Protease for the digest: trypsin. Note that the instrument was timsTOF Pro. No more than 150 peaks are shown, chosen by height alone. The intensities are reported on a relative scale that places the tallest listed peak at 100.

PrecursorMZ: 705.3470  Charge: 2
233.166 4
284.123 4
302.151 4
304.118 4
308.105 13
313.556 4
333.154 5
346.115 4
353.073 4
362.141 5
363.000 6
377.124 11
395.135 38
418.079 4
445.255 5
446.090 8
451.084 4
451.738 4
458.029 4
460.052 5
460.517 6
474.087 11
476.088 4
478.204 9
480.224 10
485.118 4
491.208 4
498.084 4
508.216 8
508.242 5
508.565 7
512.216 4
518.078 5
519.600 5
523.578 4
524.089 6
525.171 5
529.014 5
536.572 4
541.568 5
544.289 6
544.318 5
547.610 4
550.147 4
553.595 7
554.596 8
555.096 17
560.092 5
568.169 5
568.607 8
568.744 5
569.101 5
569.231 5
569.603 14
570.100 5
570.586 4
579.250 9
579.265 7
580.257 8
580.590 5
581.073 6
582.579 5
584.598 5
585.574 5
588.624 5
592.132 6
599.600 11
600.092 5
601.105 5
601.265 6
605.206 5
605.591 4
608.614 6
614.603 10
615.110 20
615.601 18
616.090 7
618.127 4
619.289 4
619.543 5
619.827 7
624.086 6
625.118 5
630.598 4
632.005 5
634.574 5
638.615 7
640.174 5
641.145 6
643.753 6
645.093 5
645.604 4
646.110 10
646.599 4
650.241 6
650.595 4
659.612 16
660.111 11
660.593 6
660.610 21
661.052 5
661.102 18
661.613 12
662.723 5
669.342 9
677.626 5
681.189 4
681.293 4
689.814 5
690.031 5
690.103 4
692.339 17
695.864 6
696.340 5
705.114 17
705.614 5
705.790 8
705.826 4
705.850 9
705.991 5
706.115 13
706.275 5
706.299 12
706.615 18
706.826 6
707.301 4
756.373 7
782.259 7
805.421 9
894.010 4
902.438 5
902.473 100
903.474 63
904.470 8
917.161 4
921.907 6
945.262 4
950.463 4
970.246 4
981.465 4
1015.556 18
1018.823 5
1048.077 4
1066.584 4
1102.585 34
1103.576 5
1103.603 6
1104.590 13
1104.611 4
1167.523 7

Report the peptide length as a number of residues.
Length: 12 residues.

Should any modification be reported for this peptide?
Yes. To be listed: carbamidomethylation on C2.

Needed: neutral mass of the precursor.
1408.679 Da, calculated as (m/z − 1.00728) × 2.

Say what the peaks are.
y8 902.473, y8+i 903.474, b3 395.135, y10 1102.585, y9 1015.556, y6 692.339, b2 308.105, b3-H2O 377.124, a4 480.224, int. PIITED 669.342, y5 579.250, y4 478.204, y7 805.421, b4 508.216, y8+2i 904.470, parent-H2O²⁺ 696.340, y8²⁺ 451.738

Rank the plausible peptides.
FC(+57.02)SLPIITEDSK
Assignment confidence: 99%

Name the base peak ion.
The signal at m/z 902.473 is annotated y8: the last 8 residues (PIITEDSK), charge 1+.